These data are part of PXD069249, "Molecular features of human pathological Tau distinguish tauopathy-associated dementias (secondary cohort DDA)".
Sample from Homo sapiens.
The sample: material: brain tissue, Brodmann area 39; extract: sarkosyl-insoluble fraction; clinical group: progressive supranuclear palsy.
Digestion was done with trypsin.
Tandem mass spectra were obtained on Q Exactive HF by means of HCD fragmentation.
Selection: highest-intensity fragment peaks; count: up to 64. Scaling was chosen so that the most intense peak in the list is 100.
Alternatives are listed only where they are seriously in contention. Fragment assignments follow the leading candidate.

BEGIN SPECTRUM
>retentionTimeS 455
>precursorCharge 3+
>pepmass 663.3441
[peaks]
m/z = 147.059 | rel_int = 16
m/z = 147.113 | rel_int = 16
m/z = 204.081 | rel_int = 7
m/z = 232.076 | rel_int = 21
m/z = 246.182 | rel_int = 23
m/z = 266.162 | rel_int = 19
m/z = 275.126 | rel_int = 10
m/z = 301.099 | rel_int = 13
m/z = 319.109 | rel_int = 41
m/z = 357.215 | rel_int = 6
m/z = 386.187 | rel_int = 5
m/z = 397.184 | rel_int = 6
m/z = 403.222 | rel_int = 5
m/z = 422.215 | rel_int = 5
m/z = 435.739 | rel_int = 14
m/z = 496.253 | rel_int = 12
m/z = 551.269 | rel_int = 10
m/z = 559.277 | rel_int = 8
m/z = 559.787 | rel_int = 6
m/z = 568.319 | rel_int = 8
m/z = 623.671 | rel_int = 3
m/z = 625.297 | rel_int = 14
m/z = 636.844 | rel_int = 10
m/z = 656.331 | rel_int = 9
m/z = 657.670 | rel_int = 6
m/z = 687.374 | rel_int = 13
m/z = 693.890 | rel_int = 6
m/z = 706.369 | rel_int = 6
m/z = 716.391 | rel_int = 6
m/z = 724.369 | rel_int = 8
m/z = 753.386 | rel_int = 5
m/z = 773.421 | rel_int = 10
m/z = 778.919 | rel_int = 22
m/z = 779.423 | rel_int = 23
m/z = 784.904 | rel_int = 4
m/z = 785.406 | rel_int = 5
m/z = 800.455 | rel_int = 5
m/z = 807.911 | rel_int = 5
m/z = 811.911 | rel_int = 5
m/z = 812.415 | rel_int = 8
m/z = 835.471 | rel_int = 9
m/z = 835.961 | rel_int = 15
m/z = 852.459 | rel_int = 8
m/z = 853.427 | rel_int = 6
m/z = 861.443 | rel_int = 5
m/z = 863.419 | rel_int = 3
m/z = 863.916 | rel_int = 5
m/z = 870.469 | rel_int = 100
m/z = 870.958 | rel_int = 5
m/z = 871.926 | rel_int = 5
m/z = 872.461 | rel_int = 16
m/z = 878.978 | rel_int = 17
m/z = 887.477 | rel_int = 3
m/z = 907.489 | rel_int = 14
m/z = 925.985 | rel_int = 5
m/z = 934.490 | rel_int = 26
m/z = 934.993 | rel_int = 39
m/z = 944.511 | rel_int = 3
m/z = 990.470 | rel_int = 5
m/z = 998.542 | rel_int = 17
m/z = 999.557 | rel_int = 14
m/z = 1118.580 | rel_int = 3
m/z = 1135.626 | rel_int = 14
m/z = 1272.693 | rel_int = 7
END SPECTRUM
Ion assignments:
- 147.113: y1
- 246.182: y2
- 716.391: y7
- 773.421: y8
- 870.469: y9
- 435.739: y9^2+
- 1135.626: y11
- 568.319: y11^2+
- 1272.693: y12
- 636.844: y12^2+
- 778.919: y15^2+
- 835.471: y16^2+
- 878.978: y17^2+
- 907.489: y18^2+
- 232.076: b2
- 319.109: b3
- 990.470: b9
- 559.787: b10^2+
- 871.926: b17^2+
- 357.215: y3-H2O
- 852.459: y9-H2O
- 301.099: b3-H2O
- 551.269: b10-NH3^2+
- 656.331: b13-H2O^2+
- 863.419: b17-NH3^2+
- 147.059: a1
- 204.081: a2
- 657.670: precursor-NH3^3+
- 266.162: int. HK
- 275.126: int. HH
- 397.184: int. PGGGQ
- 403.222: int. HHK
- 422.215: int. GNIH
- 496.253: int. PGGGQV
- 779.423: y15^2+ iso1
- 863.916: b17-NH3^2+ iso1
Shortlist:
  C(+71.04)GSLGNIHHKPGGGQVEVK (99%)
Elemental formula: C84H138N28O26S
Theoretical neutral mass: 1987.0058 Da
Mass error: +2.4 ppm
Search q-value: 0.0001
Protein match: Microtubule-associated protein tau (MAPT, P10636)
Position in protein: 639-657
Neutral mass: 1987.010 Da
Order not fixed by the main ion series: G5-I7, G13-E17